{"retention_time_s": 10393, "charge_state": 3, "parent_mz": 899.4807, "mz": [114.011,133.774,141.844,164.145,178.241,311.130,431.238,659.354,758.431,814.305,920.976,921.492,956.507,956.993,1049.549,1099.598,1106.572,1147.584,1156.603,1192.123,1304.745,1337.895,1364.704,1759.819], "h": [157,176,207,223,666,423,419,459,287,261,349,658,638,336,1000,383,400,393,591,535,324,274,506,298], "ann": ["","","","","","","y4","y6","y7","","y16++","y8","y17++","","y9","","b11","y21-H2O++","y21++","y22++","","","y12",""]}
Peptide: LSLADVSVALDLLPAFQYVLDANAR plus a sodium ion in place of a proton (+21.982 Da), site not determined
Probability: 40%

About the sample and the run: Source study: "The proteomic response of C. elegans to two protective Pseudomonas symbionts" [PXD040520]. Sample source (organism): Caenorhabditis elegans. About 1,500 worms per replicate were lysed with SDS/guanidinium buffer, sonicated with glass beads, reduced, alkylated and digested by SP3. Label-free DDA HCD nanoLC-MS/MS used a 2 h gradient on a 50 cm C18 column with an Orbitrap Fusion Lumos. Recorded for this sample: material: whole body; genotype: wild type; treatment: Escherichia coli OP50 (control); time: 12 h post L4 (young adult); medium: peptone-free medium plates. The digestion used trypsin. Instrument: Orbitrap Fusion Lumos; fragmentation: HCD.